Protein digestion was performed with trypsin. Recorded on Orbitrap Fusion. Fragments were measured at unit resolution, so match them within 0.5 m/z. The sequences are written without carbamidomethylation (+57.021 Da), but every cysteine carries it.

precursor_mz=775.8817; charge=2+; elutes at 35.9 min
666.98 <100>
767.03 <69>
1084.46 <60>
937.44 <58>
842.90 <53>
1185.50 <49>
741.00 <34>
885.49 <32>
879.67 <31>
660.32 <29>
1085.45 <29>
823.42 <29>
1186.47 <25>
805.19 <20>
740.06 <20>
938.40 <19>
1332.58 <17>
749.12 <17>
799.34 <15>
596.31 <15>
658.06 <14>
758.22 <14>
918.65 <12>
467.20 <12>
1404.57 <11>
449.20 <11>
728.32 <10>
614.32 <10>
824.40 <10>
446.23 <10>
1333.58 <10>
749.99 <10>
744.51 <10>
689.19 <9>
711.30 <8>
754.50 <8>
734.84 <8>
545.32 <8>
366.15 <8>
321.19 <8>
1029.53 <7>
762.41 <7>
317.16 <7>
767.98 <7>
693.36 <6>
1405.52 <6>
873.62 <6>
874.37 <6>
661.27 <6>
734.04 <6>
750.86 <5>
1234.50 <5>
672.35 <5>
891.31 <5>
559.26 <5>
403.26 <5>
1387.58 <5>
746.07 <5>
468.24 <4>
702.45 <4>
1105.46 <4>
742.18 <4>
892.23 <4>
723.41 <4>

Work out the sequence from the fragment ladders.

The precursor has m/z 775.8817 and charge 2+, which gives a neutral mass of 1549.749 Da.

y series, read from the C-terminus, beginning at water plus a proton (19.018):
y? 317.16: +298.14 = a stretch that the mass alone does not identify
y? 446.23: +129.07 = E
y? 545.32: +99.09 = V
y? 660.32: +115.00 = D
y? 823.42: +163.10 = Y
y? 937.44: +114.02 = N
y? 1084.46: +147.02 = F
y? 1185.50: +101.04 = T
y? 1332.58: +147.08 = F
Difference between MH+ and the last y ion: 218.18 = possibly A + F, or A + M(+15.99), or M + S (order not shown)

From a start of one proton (1.007), the b ions read from the N-terminal end:
b? 366.15: +365.14 = a stretch that the mass alone does not identify
b? 467.20: +101.05 = T
b? 614.32: +147.12 = F
b? 728.32: +114.00 = N
b? 891.31: +162.99 = Y
b? 1105.46: +214.15 = possibly D + V, or L/I + T (order not shown)
b? 1234.50: +129.04 = E
b? 1404.57: +170.07 = possibly A + V, or G + L/I (order not shown)
MH+ - H2O - last b ion: 128.18 = K/Q

What the steps support is <218.18>FTFNYDVE<170.07>(K/Q); they leave the rest open.

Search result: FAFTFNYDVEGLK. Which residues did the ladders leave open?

218.18 Da is FA, whose residues add up to 218.106.
170.07 Da is GL, whose residues add up to 170.106.
Whole peptide: calculated 1549.745 Da, measured 1549.749.

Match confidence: 99%
Annotated peaks: {"317.16": "y3", "366.15": "b3", "403.26": "y7-H2O 2+", "446.23": "y4", "449.20": "b4-H2O", "467.20": "b4", "468.24": "b4 isotope", "545.32": "y5", "596.31": "b5-H2O", "614.32": "b5", "660.32": "y6", "661.27": "y6 isotope", "666.98": "y11 2+", "693.36": "y12-H2O 2+", "702.45": "y12 2+", "711.30": "b6-NH3", "728.32": "b6", "767.03": "parent-H2O 2+", "823.42": "y7", "824.40": "y7 isotope", "891.31": "b7", "937.44": "y8", "938.40": "y8 isotope", "1084.46": "y9", "1085.45": "y9 isotope", "1105.46": "b9", "1185.50": "y10", "1186.47": "y10 isotope", "1234.50": "b10", "1332.58": "y11", "1333.58": "y11 isotope", "1387.58": "b12-NH3", "1404.57": "b12", "1405.52": "b12 isotope"}